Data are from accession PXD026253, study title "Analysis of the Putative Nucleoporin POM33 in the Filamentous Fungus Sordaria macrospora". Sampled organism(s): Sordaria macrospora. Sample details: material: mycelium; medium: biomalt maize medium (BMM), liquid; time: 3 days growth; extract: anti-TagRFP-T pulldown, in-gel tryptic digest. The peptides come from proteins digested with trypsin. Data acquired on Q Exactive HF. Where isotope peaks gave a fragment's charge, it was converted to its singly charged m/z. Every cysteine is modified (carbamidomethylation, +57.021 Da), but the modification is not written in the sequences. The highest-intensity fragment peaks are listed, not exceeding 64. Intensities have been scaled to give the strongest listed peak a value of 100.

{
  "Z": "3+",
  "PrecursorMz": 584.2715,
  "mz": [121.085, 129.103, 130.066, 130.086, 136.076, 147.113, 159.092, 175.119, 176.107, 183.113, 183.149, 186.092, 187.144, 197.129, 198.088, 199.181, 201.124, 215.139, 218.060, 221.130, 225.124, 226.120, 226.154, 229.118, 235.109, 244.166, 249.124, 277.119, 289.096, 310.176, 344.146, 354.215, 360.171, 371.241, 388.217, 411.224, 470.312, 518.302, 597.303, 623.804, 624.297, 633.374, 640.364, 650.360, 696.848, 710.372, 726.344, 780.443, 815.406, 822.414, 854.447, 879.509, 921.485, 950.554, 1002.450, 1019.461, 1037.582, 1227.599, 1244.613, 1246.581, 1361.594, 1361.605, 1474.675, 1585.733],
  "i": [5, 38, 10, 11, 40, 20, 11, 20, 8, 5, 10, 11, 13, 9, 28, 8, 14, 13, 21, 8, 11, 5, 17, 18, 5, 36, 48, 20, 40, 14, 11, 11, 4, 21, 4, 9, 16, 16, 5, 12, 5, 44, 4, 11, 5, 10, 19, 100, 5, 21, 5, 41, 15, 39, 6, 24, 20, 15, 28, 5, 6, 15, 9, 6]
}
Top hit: FEIDDYNKEWTYK
Confidence in the match: confident, 99%
Theoretical neutral mass: 1749.7886 Da
Bonds covered: 9 of 12
Source protein: S-adenosyl-L-methionine-dependent methyltransferase (SMACR_09840, A0A8S8Z961)
Species: Sordaria macrospora
Neutral mass: 1749.793 Da
Fragment assignments: 147.113 is y(1) | 310.176 is y(2) | 411.224 is y(3) | 597.303 is y(4) | 726.344 is y(5) | 854.447 is y(6) | 1246.581 is y(9) | 1361.605 is y(10) | 1474.675 is y(11) | 277.119 is b(2) | 129.103 is y(1)-H2O | 130.086 is y(1)-NH3 | 1585.733 is y(12)-H2O | 249.124 is a(2) | 344.146 is internal IDD | 136.076 is imm Y | 159.092 is imm W